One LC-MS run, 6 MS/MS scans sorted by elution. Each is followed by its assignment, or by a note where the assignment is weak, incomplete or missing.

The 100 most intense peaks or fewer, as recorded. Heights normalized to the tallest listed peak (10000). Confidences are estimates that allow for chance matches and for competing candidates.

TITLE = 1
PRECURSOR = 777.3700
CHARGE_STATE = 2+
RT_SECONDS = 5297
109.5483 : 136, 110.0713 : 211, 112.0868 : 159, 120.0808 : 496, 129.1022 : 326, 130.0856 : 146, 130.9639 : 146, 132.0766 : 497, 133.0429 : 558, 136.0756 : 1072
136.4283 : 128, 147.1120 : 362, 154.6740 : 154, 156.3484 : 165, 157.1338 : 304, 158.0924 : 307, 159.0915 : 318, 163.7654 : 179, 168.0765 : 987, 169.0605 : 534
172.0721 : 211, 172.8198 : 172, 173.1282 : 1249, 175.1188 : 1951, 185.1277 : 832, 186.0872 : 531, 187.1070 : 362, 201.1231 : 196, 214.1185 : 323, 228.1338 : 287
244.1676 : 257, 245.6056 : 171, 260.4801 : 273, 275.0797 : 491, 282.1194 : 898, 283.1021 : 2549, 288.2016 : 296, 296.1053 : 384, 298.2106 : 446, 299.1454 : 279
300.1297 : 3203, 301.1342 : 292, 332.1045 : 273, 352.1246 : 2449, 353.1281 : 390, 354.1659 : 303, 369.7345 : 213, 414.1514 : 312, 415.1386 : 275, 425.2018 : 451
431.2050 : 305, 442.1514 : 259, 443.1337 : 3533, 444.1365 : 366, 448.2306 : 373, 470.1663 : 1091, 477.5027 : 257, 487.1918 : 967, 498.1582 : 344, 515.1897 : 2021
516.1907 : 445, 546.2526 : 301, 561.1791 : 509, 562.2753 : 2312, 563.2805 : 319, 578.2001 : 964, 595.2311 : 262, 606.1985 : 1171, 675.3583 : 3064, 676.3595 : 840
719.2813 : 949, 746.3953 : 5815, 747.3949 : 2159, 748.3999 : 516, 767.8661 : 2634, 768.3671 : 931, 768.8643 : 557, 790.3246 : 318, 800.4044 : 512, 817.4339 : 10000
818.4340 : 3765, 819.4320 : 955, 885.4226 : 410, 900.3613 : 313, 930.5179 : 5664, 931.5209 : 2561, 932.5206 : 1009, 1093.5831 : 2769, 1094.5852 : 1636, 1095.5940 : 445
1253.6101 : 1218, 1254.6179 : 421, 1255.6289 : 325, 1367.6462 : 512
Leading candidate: QGNC[Carbamidomethyl]YLAALNC[Carbamidomethyl]LR with an M+1 precursor (strong, 90%)
Matched intensity: 79%; From protein: Nuclear pore complex protein Nup160 (NUP160, Q12769)
Peaks accounted for:
| m/z | ion |
|---|---|
| 175.1188 | y1+ |
| 288.2016 | y2+ |
| 448.2306 | y3+ |
| 562.2753 | y4+ |
| 675.3583 | y5+ |
| 746.3953 | y6+ |
| 817.4339 | y7+ |
| 930.5179 | y8+ |
| 1093.5831 | y9+ |
| 1253.6101 | y10+ |
| 1367.6462 | y11+ |
| 186.0872 | b2+ |
| 300.1297 | b3+ |
| 431.2050 | y3-NH3+ |
| 800.4044 | y7-NH3+ |
| 168.0765 | b2-H2O+ |
| 169.0605 | b2-NH3+ |
| 282.1194 | b3-H2O+ |
| 283.1021 | b3-NH3+ |
| 442.1514 | b4-H2O+ |
| 443.1337 | b4-NH3+ |
| 606.1985 | b5-NH3+ |
| 719.2813 | b6-NH3+ |
| 790.3246 | b7-NH3+ |
| 158.0924 | a2+ |
| 767.8661 | precursor-H2O++ |
| 157.1338 | LA-CO internal |
| 172.0721 | GN internal |
| 185.1277 | LA internal |
| 228.1338 | LN internal |
| 275.0797 | NC[Carbamidomethyl] internal |
| 332.1045 | GNC[Carbamidomethyl] internal |
| 112.0868 | immonium R-NH3 |
| 133.0429 | immonium C(cam) |
| 136.0756 | immonium Y |
| 301.1342 | b3+ iso1 |
| 444.1365 | b4-NH3+ iso1 |
| 563.2805 | y4+ iso1 |
| 676.3595 | y5+ iso1 |
| 747.3949 | y6+ iso1 |
| 748.3999 | y6+ iso2 |
| 768.3671 | precursor-H2O++ iso1 |
| 768.8643 | precursor-H2O++ iso2 |
| 818.4340 | y7+ iso1 |
| 819.4320 | y7+ iso2 |
| 931.5209 | y8+ iso1 |
| 932.5206 | y8+ iso2 |
| 1094.5852 | y9+ iso1 |
| 1095.5940 | y9+ iso2 |
| 1254.6179 | y10+ iso1 |
| 1255.6289 | y10+ iso2 |

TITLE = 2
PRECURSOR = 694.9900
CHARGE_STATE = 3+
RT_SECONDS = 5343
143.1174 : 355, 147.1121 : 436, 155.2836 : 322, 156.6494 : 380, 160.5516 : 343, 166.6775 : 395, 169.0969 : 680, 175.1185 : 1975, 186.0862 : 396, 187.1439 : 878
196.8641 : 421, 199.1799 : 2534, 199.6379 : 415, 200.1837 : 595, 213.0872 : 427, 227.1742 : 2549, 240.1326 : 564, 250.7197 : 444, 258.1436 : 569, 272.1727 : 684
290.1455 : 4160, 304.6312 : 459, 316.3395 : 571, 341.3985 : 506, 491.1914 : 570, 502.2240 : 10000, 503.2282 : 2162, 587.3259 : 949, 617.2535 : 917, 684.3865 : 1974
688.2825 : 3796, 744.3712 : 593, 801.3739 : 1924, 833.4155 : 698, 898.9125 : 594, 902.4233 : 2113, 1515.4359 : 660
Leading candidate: LIVC[Carbamidomethyl]GMTSN[Deamidated]GFTIADPDDR (moderate, 80%) / LIVC[Carbamidomethyl]GMTSNGFTIADPDDR with an M+1 precursor (very weak, 5%)
From protein: RNA-binding protein RO60 (RO60, P10155)
Peaks accounted for for the leading candidate:
| m/z | ion |
|---|---|
| 175.1185 | y1+ |
| 290.1455 | y2+ |
| 502.2240 | y4+ |
| 617.2535 | y5+ |
| 688.2825 | y6+ |
| 801.3739 | y7+ |
| 902.4233 | y8+ |
| 227.1742 | b2+ |
| 199.1799 | a2+ |
| 213.0872 | DP internal |
| 200.1837 | a2+ iso1 |
| 503.2282 | y4+ iso1 |

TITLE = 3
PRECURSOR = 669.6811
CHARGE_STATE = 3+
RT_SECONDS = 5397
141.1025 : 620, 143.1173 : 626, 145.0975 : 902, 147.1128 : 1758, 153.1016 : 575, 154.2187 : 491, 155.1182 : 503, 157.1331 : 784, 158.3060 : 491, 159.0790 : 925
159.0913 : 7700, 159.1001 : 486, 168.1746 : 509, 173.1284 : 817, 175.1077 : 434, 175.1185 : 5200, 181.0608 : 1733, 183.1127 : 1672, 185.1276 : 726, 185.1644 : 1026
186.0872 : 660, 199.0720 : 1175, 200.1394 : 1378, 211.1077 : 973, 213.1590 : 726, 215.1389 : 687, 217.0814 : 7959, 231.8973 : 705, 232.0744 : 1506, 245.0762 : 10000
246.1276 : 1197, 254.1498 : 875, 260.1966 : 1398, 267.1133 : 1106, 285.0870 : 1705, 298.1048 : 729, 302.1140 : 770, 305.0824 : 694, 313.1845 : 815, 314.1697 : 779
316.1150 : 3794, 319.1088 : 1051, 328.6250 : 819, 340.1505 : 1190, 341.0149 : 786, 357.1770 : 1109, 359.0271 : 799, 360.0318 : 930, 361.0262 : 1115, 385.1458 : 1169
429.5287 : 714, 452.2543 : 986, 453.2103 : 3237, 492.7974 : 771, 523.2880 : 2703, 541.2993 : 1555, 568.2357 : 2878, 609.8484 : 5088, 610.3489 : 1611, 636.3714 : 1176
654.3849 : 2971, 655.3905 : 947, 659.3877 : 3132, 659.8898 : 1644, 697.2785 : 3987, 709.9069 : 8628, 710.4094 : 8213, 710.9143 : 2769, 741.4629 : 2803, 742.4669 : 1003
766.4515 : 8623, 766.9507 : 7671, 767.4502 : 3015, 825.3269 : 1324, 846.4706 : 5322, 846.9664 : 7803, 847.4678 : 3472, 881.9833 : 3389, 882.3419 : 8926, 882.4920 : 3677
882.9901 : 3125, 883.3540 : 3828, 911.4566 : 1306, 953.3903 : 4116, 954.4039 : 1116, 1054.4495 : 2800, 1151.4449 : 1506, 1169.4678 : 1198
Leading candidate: DEAC[Carbamidomethyl]LTVSFSRPLLVGSR (very strong, 99%)
Matched intensity: 55%; From protein: Geranylgeranyl transferase type-2 subunit alpha (RABGGTA, Q92696)
Peaks accounted for:
| m/z | ion |
|---|---|
| 175.1185 | y1+ |
| 741.4629 | y7+ |
| 492.7974 | y9++ |
| 609.8484 | y11++ |
| 659.3877 | y12++ |
| 709.9069 | y13++ |
| 766.4515 | y14++ |
| 846.4706 | y15++ |
| 881.9833 | y16++ |
| 245.0762 | b2+ |
| 316.1150 | b3+ |
| 298.1048 | b3-H2O+ |
| 217.0814 | a2+ |
| 185.1644 | LV-CO internal |
| 213.1590 | LV internal |
| 215.1389 | LT internal |
| 232.0744 | AC[Carbamidomethyl] internal |
| 610.3489 | y11++ iso1 |
| 659.8898 | y12++ iso1 |
| 710.4094 | y13++ iso1 |
| 710.9143 | y13++ iso2 |
| 742.4669 | y7+ iso1 |
| 766.9507 | y14++ iso1 |
| 767.4502 | y14++ iso2 |
| 846.9664 | y15++ iso1 |
| 847.4678 | y15++ iso2 |
| 882.4920 | y16++ iso1 |
| 882.9901 | y16++ iso2 |

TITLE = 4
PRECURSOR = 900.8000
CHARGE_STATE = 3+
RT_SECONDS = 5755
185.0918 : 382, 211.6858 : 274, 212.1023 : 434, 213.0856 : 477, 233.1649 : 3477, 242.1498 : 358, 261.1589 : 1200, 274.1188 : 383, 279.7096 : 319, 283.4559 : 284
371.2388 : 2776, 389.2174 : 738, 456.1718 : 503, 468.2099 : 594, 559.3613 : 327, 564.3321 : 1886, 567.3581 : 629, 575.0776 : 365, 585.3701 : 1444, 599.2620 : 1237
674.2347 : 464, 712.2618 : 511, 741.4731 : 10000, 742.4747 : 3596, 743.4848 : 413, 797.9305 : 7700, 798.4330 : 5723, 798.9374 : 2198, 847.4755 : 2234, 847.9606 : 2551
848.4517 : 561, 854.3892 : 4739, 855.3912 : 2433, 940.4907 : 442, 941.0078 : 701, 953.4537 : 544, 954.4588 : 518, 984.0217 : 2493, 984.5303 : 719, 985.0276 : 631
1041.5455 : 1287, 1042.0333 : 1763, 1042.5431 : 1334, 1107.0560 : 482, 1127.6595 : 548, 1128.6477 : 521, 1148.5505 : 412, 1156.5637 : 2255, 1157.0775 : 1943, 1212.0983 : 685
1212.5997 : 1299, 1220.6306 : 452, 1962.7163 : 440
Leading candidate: FLQTEDSWVPASPDTGLDPLTVRR (strong, 90%)
Matched intensity: 69%; From protein: Ribonuclease P protein subunit p25-like protein (RPP25L, Q8N5L8)
Peaks accounted for:
| m/z | ion |
|---|---|
| 741.4731 | y6+ |
| 371.2388 | y6++ |
| 1127.6595 | y10+ |
| 564.3321 | y10++ |
| 797.9305 | y15++ |
| 847.4755 | y16++ |
| 940.4907 | y17++ |
| 984.0217 | y18++ |
| 1041.5455 | y19++ |
| 1156.5637 | y21++ |
| 1220.6306 | y22++ |
| 261.1589 | b2+ |
| 389.2174 | b3+ |
| 1212.0983 | y22-NH3++ |
| 233.1649 | a2+ |
| 185.0918 | SP internal |
| 213.0856 | PD internal |
| 242.1498 | LQ internal |
| 274.1188 | SW internal |
| 468.2099 | PASPD internal |
| 567.3581 | PLTVR internal |
| 742.4747 | y6+ iso1 |
| 743.4848 | y6+ iso2 |
| 798.4330 | y15++ iso1 |
| 798.9374 | y15++ iso2 |
| 984.5303 | y18++ iso1 |
| 985.0276 | y18++ iso2 |
| 1212.5997 | y22-NH3++ iso1 |

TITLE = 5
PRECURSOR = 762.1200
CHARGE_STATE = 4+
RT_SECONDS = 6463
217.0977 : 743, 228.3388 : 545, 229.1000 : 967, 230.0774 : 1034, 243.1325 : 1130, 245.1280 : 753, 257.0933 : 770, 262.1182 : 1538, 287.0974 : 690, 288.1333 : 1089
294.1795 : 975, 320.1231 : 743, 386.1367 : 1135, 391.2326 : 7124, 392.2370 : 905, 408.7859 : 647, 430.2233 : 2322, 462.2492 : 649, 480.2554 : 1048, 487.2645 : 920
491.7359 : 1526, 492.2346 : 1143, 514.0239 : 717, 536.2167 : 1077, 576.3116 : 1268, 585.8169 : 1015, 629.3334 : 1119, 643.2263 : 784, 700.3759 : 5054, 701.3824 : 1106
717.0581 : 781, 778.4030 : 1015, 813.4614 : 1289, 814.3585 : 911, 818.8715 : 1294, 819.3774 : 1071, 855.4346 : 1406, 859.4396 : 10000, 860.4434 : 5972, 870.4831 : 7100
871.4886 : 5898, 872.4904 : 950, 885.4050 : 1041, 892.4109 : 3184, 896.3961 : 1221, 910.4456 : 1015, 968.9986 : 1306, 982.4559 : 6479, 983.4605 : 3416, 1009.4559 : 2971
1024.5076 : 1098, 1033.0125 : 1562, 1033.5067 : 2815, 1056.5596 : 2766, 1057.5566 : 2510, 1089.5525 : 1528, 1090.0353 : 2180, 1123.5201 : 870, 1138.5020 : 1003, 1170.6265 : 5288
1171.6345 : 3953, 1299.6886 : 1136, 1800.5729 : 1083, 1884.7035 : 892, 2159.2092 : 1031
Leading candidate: GTFNDGFQIEVQGHTDELWGLATHPFK with an M+1 precursor (strong, 90%)
Matched intensity: 39%; From protein: Echinoderm microtubule-associated protein-like 4 (EML4, Q9HC35)
Peaks accounted for:
| m/z | ion |
|---|---|
| 294.1795 | y2+ |
| 391.2326 | y3+ |
| 629.3334 | y5+ |
| 700.3759 | y6+ |
| 813.4614 | y7+ |
| 870.4831 | y8+ |
| 1056.5596 | y9+ |
| 1033.0125 | y18++ |
| 1089.5525 | y19++ |
| 885.4050 | b24+++ |
| 576.3116 | y10-H2O++ |
| 910.4456 | y16-NH3++ |
| 1024.5076 | y18-NH3++ |
| 288.1333 | b3-H2O+ |
| 287.0974 | NDG internal |
| 320.1231 | DGF internal |
| 392.2370 | y3+ iso1 |
| 701.3824 | y6+ iso1 |
| 871.4886 | y8+ iso1 |
| 872.4904 | y8+ iso2 |
| 1033.5067 | y18++ iso1 |
| 1057.5566 | y9+ iso1 |

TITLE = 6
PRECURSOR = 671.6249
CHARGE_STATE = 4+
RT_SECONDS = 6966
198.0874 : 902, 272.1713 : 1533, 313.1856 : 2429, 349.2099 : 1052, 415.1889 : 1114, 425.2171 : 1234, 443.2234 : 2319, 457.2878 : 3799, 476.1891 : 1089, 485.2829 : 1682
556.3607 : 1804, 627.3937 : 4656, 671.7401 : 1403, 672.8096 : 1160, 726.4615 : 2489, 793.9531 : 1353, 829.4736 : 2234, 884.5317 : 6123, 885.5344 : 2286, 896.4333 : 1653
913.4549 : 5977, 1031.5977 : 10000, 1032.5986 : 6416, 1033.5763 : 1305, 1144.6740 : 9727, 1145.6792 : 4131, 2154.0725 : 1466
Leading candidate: QALQLAAC[Carbamidomethyl]GLAGGSAAVLFSAVAVGKPR (strong, 90%)
Matched intensity: 82%; From protein: Serine/threonine-protein phosphatase PGAM5, mitochondrial (PGAM5, Q96HS1)
Peaks accounted for:
| m/z | ion |
|---|---|
| 272.1713 | y2+ |
| 457.2878 | y4+ |
| 556.3607 | y5+ |
| 627.3937 | y6+ |
| 726.4615 | y7+ |
| 884.5317 | y9+ |
| 1031.5977 | y10+ |
| 1144.6740 | y11+ |
| 793.9531 | y17++ |
| 829.4736 | y18++ |
| 313.1856 | b3+ |
| 913.4549 | b9+ |
| 896.4333 | b9-NH3+ |
| 885.5344 | y9+ iso1 |
| 1032.5986 | y10+ iso1 |
| 1145.6792 | y11+ iso1 |

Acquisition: The sample analysed here came from Homo sapiens. The sample: material: cultured cells; fraction: HILIC fraction 13. Protease: trypsin. Frag. method: HCD.